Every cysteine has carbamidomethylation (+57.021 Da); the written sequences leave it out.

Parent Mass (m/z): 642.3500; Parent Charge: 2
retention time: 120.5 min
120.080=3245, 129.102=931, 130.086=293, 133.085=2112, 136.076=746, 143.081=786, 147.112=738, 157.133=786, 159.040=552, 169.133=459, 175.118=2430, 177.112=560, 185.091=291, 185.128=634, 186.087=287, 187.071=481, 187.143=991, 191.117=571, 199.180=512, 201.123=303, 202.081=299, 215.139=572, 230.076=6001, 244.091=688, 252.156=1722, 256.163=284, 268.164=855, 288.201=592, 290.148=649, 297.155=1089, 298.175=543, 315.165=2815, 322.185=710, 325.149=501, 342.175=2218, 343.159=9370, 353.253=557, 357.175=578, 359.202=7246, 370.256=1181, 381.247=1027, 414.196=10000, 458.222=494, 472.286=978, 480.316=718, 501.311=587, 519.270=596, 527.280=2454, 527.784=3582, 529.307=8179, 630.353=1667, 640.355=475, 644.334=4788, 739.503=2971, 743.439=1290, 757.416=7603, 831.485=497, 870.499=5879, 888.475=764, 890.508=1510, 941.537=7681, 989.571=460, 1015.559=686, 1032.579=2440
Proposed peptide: (carb)-DAIAILDGIPSR [near certain, 99%]
Elemental formula: C55H94N16O19 | Source protein: Anaphase-promoting complex subunit 7 (ANAPC7, Q9UJX3) | Protein positions: 120-131 | Precursor neutral mass: 1282.685 Da | Order not fixed by the main ion series: P10-S11
Matched peaks: [(175.118, "y1"), (359.202, "y3"), (472.286, "y4"), (529.307, "y5"), (644.334, "y6"), (757.416, "y7"), (870.499, "y8"), (941.537, "y9"), (159.040, "b1"), (230.076, "b2"), (343.159, "b3"), (414.196, "b4"), (527.280, "b5"), (342.175, "y3-NH3"), (325.149, "b3-H2O"), (202.081, "a2"), (315.165, "a3"), (157.133, "int(AI-CO)"), (185.091, "int(PS)"), (185.128, "int(AI)"), (256.163, "int(AIA)"), (268.164, "int(GIP)"), (298.175, "int(IPS)")]

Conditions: The sample analysed here came from Homo sapiens. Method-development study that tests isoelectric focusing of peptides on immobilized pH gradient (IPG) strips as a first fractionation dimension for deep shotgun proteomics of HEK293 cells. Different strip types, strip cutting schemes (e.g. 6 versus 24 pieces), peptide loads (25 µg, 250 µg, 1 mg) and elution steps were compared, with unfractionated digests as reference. Conditions of this sample: run type: fraction series; strain: HEK293; material: cells; dose: 1 mg peptide; fraction: 01. enzyme=trypsin. Peptides were fragmented with HCD.